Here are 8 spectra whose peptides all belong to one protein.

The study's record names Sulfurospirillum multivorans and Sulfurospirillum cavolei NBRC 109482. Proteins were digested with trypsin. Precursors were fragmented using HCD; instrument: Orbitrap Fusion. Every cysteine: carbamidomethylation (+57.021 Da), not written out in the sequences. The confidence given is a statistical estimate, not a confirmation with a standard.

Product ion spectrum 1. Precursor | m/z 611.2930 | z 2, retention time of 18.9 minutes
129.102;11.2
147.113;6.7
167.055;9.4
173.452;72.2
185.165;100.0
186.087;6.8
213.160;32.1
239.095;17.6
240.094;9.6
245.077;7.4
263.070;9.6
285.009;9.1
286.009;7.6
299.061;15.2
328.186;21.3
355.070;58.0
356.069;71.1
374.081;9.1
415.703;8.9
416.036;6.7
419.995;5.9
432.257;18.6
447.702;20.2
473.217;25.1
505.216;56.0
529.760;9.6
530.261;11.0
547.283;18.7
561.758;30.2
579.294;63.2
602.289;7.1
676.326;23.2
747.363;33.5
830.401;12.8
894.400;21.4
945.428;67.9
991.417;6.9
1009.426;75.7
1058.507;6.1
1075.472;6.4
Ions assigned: 129.102 (y1-H2O+), 147.113 (y1+), 185.165 (a2+), 213.160 (b2+), 245.077 (ED internal), 263.070 (DM[Oxidation] internal), 328.186 (b3+), 415.703 (y7-CH4SO++), 432.257 (y3+), 447.702 (y7++), 473.217 (y8-CH4SO++), 505.216 (y8++), 529.760 (y9-CH4SO++), 530.261 (y4-NH3+), 547.283 (y4+), 561.758 (y9++), 579.294 (parent-CH4SO++), 602.289 (parent-H2O++), 676.326 (y5+), 747.363 (y6+), 830.401 (y7-CH4SO+), 894.400 (y7+), 945.428 (y8-CH4SO+), 991.417 (y8-H2O+), 1009.426 (y8+), 1058.507 (y9-CH4SO+), 1075.472 (b9+)
First choice: VIDM[Oxidation]AEDREK
Probability correct: 99%

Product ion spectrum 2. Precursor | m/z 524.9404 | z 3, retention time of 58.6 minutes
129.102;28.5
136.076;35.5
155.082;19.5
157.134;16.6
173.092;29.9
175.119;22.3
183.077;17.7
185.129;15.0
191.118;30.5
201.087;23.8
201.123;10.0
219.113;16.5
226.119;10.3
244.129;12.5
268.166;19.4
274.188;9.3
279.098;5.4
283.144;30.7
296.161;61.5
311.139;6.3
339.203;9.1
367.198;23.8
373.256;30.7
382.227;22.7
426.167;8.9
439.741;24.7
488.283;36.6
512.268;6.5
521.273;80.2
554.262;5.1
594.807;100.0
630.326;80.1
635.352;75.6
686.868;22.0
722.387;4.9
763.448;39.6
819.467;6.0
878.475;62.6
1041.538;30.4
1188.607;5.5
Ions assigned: 136.076 (immonium Y), 157.134 (AL-CO internal), 173.092 (a2+), 175.119 (y1+), 183.077 (b2-H2O+), 185.129 (AL internal), 191.118 (AF-CO internal), 201.087 (b2+), 219.113 (AF internal), 244.129 (DK internal), 274.188 (y2+), 279.098 (YD internal), 283.144 (FY-CO internal), 296.161 (b3-H2O+), 311.139 (FY internal), 367.198 (b4-H2O+), 373.256 (y3+), 382.227 (y6++), 426.167 (FYD internal), 439.741 (y7++), 488.283 (y4+), 512.268 (y8-H2O++), 521.273 (y8++), 554.262 (FYDK internal), 594.807 (y9++), 630.326 (y10++), 635.352 (y5+), 686.868 (y11++), 722.387 (y12++), 763.448 (y6+), 878.475 (y7+), 1041.538 (y8+), 1188.607 (y9+)
First choice: EALAFYDKFDVVR
Probability correct: 99%

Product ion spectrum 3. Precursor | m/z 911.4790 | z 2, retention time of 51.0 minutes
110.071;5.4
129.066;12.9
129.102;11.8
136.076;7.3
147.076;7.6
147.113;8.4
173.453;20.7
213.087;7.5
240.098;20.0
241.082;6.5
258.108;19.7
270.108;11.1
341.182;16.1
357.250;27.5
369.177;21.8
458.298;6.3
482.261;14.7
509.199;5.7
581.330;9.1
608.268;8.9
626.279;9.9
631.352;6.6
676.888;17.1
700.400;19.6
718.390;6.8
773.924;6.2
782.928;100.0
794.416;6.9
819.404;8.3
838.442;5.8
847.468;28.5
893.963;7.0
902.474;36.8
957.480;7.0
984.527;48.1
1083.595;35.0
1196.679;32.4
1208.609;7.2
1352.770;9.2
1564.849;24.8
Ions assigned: 110.071 (immonium H), 129.102 (y1-H2O+), 147.113 (y1+), 213.087 (PD internal), 240.098 (b2-H2O+), 241.082 (b2-NH3+), 258.108 (b2+), 270.108 (PDG internal), 357.250 (y3+), 369.177 (PDGV internal), 458.298 (y4+), 482.261 (PDGVI internal), 509.199 (b5-H2O+), 581.330 (PDGVIV internal), 608.268 (b6-H2O+), 626.279 (b6+), 676.888 (y13++), 700.400 (y7+), 773.924 (y15-H2O++), 782.928 (y15++), 847.468 (y8+), 902.474 (parent-H2O++), 957.480 (b9-H2O+), 984.527 (y9+), 1083.595 (y10+), 1196.679 (y11+), 1352.770 (y13+), 1564.849 (y15+)
First choice: EQPDGVIVHFGGQTPLK
Probability correct: 99%

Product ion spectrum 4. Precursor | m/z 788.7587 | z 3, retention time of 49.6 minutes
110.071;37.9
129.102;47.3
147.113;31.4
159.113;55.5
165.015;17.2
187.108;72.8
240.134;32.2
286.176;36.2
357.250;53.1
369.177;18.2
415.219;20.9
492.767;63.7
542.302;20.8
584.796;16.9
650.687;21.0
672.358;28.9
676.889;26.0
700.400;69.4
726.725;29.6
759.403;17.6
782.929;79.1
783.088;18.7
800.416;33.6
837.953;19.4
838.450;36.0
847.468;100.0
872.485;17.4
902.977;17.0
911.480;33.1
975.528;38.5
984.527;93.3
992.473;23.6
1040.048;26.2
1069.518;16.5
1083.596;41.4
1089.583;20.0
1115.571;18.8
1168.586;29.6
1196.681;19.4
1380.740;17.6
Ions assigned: 110.071 (immonium H), 129.102 (y1-H2O+), 147.113 (y1+), 159.113 (a2+), 187.108 (b2+), 286.176 (b3+), 357.250 (y3+), 369.177 (PDGV internal), 415.219 (b4+), 492.767 (y9++), 542.302 (y10++), 584.796 (b11++), 672.358 (b6+), 676.889 (y13++), 700.400 (y7+), 726.725 (y20+++), 759.403 (b14++), 782.929 (y15++), 783.088 (parent-NH3+++), 800.416 (b7+), 837.953 (y16-H2O++), 838.450 (y16-NH3++), 847.468 (y8+), 911.480 (y17++), 975.528 (y18++), 984.527 (y9+), 1040.048 (y19++), 1069.518 (b10+), 1083.596 (y10+), 1089.583 (y20++), 1168.586 (b11+), 1196.681 (y11+), 1380.740 (b13+)
First choice: SVVEKEQPDGVIVHFGGQTPLK
Probability correct: 99%

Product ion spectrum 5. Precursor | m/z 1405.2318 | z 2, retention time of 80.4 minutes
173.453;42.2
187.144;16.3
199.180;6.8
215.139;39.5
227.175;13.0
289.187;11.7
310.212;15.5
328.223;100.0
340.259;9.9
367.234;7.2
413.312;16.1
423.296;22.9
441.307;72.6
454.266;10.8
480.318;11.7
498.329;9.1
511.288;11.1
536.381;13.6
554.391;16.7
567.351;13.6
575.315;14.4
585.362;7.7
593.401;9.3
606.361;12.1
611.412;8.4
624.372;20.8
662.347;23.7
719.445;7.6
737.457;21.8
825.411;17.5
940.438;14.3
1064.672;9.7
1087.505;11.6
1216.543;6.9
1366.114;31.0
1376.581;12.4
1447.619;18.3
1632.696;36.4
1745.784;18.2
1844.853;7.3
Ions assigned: 187.144 (a2+), 199.180 (IL-CO internal), 215.139 (b2+), 227.175 (IL internal), 289.187 (y3+), 310.212 (b3-H2O+), 328.223 (b3+), 340.259 (ILL internal), 367.234 (GPIV internal), 413.312 (a4+), 423.296 (b4-H2O+), 441.307 (b4+), 480.318 (PIVIG internal), 536.381 (b5-H2O+), 554.391 (b5+), 575.315 (y6+), 593.401 (b6-H2O+), 611.412 (b6+), 662.347 (y7+), 737.457 (b8-H2O+), 825.411 (y8+), 940.438 (y9+), 1064.672 (b11+), 1087.505 (y10+), 1216.543 (y11+), 1376.581 (y12+), 1447.619 (y13+), 1632.696 (y15+), 1745.784 (y16+), 1844.853 (y17+)
First choice: TILLIGSGPIVIGQACEFDYSGTQAAK
Probability correct: 99%

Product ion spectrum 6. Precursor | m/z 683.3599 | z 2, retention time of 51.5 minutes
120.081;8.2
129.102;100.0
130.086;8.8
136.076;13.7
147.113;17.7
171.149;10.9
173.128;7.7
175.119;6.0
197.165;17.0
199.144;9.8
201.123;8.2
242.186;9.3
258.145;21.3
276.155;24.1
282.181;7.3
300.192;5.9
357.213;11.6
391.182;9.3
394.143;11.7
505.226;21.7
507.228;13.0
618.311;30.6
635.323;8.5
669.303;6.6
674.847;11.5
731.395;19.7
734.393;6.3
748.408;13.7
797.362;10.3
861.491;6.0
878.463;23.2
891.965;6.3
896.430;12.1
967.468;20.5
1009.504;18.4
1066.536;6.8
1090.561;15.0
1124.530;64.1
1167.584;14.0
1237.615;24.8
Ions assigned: 120.081 (immonium F), 129.102 (y1-H2O+), 130.086 (y1-NH3+), 147.113 (y1+), 242.186 (b2+), 258.145 (y2-H2O+), 276.155 (y2+), 357.213 (b3+), 391.182 (y3+), 394.143 (DMF internal), 505.226 (y4+), 507.228 (IDMF internal), 618.311 (y5+), 635.323 (b5+), 674.847 (parent-NH3++), 731.395 (y6+), 748.408 (b6+), 861.491 (b7+), 878.463 (y7+), 1009.504 (y8+), 1090.561 (b9+), 1124.530 (y9+), 1237.615 (y10+)
First choice: KIDMFILNDEK
Probability correct: 99%

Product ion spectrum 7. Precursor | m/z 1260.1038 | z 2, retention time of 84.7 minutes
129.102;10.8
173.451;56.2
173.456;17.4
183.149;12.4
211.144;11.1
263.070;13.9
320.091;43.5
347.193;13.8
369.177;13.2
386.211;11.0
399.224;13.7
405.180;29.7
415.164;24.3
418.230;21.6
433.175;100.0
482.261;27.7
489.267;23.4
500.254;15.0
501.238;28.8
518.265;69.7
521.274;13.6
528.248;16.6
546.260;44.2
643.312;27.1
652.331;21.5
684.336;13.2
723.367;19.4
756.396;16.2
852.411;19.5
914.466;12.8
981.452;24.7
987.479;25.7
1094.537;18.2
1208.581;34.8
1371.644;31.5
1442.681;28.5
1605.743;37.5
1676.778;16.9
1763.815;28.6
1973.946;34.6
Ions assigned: 129.102 (y1-H2O+), 183.149 (LP-CO internal), 211.144 (LP internal), 263.070 (M[Oxidation]D internal), 320.091 (GM[Oxidation]D internal), 347.193 (y3+), 369.177 (b4-CH4SO+), 405.180 (a4+), 415.164 (b4-H2O+), 418.230 (y4+), 433.175 (b4+), 482.261 (b5-CH4SO+), 489.267 (y5+), 518.265 (a5+), 528.248 (b5-H2O+), 546.260 (b5+), 643.312 (b6+), 652.331 (y6+), 723.367 (y7+), 756.396 (b7+), 852.411 (y8+), 914.466 (b9+), 981.452 (y9+), 987.479 (y18++), 1094.537 (y10+), 1208.581 (y11+), 1371.644 (y12+), 1442.681 (y13+), 1605.743 (y14+), 1676.778 (y15+), 1763.815 (y16+), 1973.946 (y18+)
First choice: IGM[Oxidation]DLPISAYAYNLEEAYAAAEK
Probability correct: 99%

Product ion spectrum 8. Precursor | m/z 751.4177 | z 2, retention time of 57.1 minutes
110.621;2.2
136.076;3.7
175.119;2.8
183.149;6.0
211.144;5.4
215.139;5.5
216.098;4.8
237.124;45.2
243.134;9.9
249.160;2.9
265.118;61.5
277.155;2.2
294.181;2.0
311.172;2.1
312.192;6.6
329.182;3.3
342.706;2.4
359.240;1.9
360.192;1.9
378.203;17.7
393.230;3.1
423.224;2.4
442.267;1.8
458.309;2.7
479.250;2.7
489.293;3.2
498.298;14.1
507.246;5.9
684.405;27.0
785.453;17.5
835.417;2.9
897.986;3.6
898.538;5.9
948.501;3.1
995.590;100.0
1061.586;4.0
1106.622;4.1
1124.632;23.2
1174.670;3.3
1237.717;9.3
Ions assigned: 136.076 (immonium Y), 175.119 (y1+), 183.149 (PI-CO internal), 211.144 (PI internal), 215.139 (IT internal), 237.124 (a2+), 243.134 (IE internal), 249.160 (YI-CO internal), 265.118 (b2+), 277.155 (YI internal), 294.181 (PIT-H2O internal), 312.192 (PIT internal), 342.706 (y6++), 359.240 (y3+), 360.192 (b3-H2O+), 378.203 (b3+), 393.230 (y7++), 458.309 (y4+), 479.250 (a4+), 489.293 (y9-H2O++), 498.298 (y9++), 507.246 (b4+), 684.405 (y6+), 785.453 (y7+), 898.538 (y8+), 995.590 (y9+), 1106.622 (y10-H2O+), 1124.632 (y10+), 1237.717 (y11+)
First choice: TYIEPITPEVIAR
Probability correct: 99%

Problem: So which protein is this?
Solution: Carbamoyl phosphate synthase large chain (carB, A0AA86E1A4, Sulfurospirillum multivorans).

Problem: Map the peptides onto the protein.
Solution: TILLIGSGPIVIGQACEFDYSGTQAAK (9-35), TYIEPITPEVIAR (64-76), IGMDLPISAYAYNLEEAYAAAEK (137-159), KIDMFILNDEK (466-476), SVVEKEQPDGVIVHFGGQTPLK (626-647), EQPDGVIVHFGGQTPLK (631-647), VIDMAEDREK (666-675), EALAFYDKFDVVR (874-886).

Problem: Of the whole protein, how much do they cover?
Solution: The peptides include 119 of the 1085 residues of the protein (11%).